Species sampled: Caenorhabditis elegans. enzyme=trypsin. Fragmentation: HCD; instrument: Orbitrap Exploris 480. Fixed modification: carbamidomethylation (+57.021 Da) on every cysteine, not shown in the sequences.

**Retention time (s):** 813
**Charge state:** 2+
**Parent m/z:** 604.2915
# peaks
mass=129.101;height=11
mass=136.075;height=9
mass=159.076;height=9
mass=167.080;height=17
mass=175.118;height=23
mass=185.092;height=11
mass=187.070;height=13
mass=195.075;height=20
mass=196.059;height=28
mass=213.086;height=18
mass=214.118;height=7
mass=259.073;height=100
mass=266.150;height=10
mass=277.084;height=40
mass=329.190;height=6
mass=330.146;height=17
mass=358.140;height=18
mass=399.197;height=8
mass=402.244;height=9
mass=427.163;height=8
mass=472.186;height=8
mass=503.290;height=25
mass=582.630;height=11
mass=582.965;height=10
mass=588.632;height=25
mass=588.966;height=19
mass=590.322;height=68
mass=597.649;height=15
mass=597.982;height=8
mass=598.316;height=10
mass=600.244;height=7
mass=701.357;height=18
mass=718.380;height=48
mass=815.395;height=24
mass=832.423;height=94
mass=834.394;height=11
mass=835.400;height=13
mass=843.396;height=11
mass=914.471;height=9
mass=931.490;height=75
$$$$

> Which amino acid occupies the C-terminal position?
R, that is, arginine.

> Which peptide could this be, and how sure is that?
EM(ox)VNQSTNLR (near certain, 99%)

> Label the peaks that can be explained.
175.118 -> y1, 402.244 -> y3, 503.290 -> y4, 590.322 -> y5, 718.380 -> y6, 832.423 -> y7, 931.490 -> y8, 277.084 -> b2, 701.357 -> y6-NH3, 815.395 -> y7-NH3, 914.471 -> y8-NH3, 213.086 -> b2-CH4SO, 259.073 -> b2-H2O, 358.140 -> b3-H2O, 472.186 -> b4-H2O, 600.244 -> b5-H2O, 214.118 -> int VN

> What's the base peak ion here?
Identity of m/z 259.073: b2-H2O - the first 2 residues (EM), charge 1+ after loss of water.

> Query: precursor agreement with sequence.
Calculation gives m/z 604.2904, hence an error of +1.8 ppm.

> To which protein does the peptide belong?
Eukaryotic translation initiation factor 3 subunit D (eif-3.D, P30642), residues 124 to 133.